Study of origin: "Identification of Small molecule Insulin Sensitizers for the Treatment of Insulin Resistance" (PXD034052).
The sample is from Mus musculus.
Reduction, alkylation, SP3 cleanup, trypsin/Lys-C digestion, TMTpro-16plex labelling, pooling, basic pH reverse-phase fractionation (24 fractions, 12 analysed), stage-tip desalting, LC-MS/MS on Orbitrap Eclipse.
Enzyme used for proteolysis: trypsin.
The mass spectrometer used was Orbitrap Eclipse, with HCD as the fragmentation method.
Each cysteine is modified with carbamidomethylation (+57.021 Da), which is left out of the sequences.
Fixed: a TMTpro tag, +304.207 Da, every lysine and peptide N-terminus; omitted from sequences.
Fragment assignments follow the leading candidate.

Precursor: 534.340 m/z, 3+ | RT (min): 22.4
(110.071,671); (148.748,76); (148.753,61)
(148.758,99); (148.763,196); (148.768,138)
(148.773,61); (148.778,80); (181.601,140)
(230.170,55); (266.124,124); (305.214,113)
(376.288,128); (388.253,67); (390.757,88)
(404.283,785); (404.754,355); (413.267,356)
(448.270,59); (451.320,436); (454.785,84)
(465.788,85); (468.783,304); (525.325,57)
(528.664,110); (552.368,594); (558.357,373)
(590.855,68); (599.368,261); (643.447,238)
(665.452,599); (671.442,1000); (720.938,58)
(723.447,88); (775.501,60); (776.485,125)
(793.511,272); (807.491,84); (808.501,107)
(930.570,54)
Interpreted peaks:
110.071,Imm-H
266.124,internal-HQ
305.214,cleaved tag
376.288,a1
388.253,y4-H2O 2+
404.283,b1
404.754,b5 2+
451.320,y1
465.788,y5 2+
468.783,b6 2+
525.325,b7 2+
528.664,precursor-NH3 3+
552.368,y2
558.357,b3
590.855,y8-NH3 2+
599.368,y8 2+
643.447,a4
665.452,y3
671.442,b4
775.501,y4-H2O
776.485,y4-NH3
793.511,y4
808.501,b5
930.570,y5
Peptide candidates:
  VPGLHQLTK, very high, 99%
Modifications: only the fixed ones
Formula: C61[13C]14H127N15[15N]4O18
Bond coverage: 7 of 8
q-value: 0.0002
Source protein: Ribonuclease P protein subunit p25-like protein (Rpp25l, Q99JH1)
Protein's organism: Mus musculus
Observed mass: 1599.998 Da
Order not fixed by the main ion series: P2-G3